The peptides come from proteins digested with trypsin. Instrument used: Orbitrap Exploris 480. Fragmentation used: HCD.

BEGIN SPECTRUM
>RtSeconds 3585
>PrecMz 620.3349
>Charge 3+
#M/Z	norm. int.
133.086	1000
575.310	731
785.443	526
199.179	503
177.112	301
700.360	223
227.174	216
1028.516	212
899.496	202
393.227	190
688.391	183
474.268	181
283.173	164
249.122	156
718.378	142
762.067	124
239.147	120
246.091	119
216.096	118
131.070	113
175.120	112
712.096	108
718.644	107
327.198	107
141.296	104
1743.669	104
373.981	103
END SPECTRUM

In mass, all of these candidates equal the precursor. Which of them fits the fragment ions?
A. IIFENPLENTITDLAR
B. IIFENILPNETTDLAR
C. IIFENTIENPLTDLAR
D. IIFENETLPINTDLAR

Answer C: IIFENTIENPLTDLAR. Number of matched b and y ions: 5 for A, 4 for B, 9 for C and 5 for D.

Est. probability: 99%
Marked peaks: y1 = 175.12, a2 = 199.18, int. NT = 216.10, b2 = 227.17, y7++ = 393.23, y4 = 474.27, y5 = 575.31, y6 = 688.39, b6-H2O = 700.36, b6 = 718.38, y7 = 785.44, y8 = 899.50, y9 = 1028.52